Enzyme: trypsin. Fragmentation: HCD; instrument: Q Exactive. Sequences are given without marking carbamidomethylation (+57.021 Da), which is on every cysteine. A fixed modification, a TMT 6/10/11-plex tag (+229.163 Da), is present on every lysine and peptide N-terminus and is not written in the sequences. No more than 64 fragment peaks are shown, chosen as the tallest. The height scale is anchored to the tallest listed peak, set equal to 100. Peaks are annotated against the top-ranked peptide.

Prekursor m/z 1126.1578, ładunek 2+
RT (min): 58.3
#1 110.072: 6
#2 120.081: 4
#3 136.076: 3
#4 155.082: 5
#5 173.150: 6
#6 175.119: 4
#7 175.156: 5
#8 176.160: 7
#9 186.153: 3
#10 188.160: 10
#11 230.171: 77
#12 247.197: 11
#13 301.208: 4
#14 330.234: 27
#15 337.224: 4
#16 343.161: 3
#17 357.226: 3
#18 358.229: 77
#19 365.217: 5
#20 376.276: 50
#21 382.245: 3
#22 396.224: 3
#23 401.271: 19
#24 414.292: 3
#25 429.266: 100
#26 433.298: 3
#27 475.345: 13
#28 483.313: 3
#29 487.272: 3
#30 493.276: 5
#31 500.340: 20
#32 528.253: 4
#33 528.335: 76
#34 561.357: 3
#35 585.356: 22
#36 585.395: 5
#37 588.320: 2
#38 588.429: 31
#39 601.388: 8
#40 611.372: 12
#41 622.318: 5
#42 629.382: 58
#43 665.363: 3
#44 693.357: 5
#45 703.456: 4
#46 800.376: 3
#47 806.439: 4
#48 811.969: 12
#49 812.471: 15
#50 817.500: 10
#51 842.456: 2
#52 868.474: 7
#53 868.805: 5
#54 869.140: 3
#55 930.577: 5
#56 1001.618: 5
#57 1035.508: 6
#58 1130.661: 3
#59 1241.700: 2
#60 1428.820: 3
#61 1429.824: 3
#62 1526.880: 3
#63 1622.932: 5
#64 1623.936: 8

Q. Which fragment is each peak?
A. 376.276: y1, 475.345: y2, 588.429: y3, 703.456: y4, 817.500: y5, 930.577: y6, 1001.618: y7, 1130.661: y8, 1428.820: y11, 1622.932: y13, 811.969: y13^2, 358.229: b1, 429.266: b2, 528.335: b3, 629.382: b4, 1241.700: y9-17, 611.372: b4-18, 330.234: a1, 401.271: a2, 500.340: a3, 601.388: a4, 155.082: PG internal, 343.161: IND internal, 365.217: PPGL internal, 396.224: PGLQ internal, 493.276: PPGLQ internal, 622.318: PPGLQE internal, 230.171: tag ion, 812.471: y13^2 isotope, 1429.824: y11 isotope, 1623.936: y13 isotope

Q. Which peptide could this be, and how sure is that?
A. QAVTPPGLQEAINDLVK (prob. 99%)

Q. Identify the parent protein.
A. Phosphoacetylglucosamine mutase (Pgm3, Q9CYR6), residues 470 to 486.

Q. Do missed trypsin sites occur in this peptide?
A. The peptide contains none.